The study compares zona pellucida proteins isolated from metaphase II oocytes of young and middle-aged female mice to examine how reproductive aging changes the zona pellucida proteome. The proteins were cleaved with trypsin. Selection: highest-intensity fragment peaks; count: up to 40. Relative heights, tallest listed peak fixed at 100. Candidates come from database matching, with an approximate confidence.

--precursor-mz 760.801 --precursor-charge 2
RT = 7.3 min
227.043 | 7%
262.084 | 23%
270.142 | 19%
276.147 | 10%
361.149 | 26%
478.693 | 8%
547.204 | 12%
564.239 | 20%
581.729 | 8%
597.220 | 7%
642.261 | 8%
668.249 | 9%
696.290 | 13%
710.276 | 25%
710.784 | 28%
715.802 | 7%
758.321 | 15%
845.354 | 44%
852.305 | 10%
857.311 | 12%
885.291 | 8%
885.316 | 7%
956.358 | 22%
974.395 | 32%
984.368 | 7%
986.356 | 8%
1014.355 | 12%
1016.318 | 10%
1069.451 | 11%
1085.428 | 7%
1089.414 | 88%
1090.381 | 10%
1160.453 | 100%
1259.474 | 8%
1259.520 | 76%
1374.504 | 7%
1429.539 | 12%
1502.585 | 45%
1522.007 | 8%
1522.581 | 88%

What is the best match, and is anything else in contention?
TC[+57.0215]VADESH[+57.0215]AGC[+57.0215]EK
Reliability: 0.90

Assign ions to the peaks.
- 1160.45: y10+
- 1089.41: y9+
- 1259.52: y11+
- 845.35: y7+
- 974.40: y8+
- 710.78: y12++ M+1
- 361.15: b3+
- 710.28: y12++
- 262.08: b2+
- 564.24: y5+
- 758.32: y6+
- 547.20: b5+
- 478.69: y8-H2O++
- 1085.43: b10+
- 1374.50: b12+

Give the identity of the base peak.
The ion observed at m/z 1160.453 is y10+. It represents the last 10 residues (ADESHAGCEK), charge 1+.

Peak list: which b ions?
b2, b3, b5, b10 and b12.

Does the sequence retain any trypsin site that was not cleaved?
No missed sites.

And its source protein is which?
Albumin (ALB, P02769, Bos taurus), residues 76 to 88.